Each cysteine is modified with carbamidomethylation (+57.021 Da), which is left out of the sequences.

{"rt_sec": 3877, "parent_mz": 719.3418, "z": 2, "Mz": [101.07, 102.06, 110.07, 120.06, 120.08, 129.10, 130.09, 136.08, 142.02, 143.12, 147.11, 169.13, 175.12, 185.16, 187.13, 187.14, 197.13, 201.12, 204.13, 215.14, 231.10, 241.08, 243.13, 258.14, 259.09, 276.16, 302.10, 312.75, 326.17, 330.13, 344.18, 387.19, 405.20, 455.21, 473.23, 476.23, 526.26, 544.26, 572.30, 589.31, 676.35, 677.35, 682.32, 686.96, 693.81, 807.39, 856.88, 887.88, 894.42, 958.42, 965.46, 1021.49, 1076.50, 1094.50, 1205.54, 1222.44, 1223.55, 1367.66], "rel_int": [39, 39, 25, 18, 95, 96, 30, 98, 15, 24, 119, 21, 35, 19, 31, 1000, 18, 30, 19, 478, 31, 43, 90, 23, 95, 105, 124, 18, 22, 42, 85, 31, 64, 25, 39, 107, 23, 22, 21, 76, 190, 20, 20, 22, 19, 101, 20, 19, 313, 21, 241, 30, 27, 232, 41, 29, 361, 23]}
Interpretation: TLEEASMSLAEEK
Certainty: 99%
Modifications: none | Molecular formula: C59H100N14O25S | Monoisotopic mass: 1436.6705 Da | Matched intensity: 84% | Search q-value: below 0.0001 | Measured neutral mass: 1436.669 Da
Identified fragments: 102.06 (E immonium), 129.10 (y_1-H2O), 130.09 (y_1-NH3), 147.11 (y_1), 187.14 (a_2), 197.13 (b_2-H2O), 201.12 (int SL), 215.14 (b_2), 231.10 (int EE-CO), 241.08 (int EE-H2O), 243.13 (int LE), 258.14 (y_2-H2O), 259.09 (int EE), 276.16 (y_2), 326.17 (b_3-H2O), 330.13 (int EEA), 344.18 (b_3), 387.19 (y_3-H2O), 405.20 (y_3), 455.21 (b_4-H2O), 473.23 (b_4), 476.23 (y_4), 526.26 (b_5-H2O), 544.26 (b_5), 572.30 (y_5-NH3), 589.31 (y_5), 676.35 (y_6), 807.39 (y_7), 894.42 (y_8), 965.46 (y_9), 1076.50 (y_10-H2O), 1094.50 (y_10), 1205.54 (y_11-H2O), 1223.55 (y_11)

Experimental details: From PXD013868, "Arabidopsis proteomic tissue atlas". The biological source of the sample is Arabidopsis thaliana. The sample: strain: Columbia-0; genotype: wild type. Digest: trypsin. Run on Q Exactive HF, fragmented with HCD.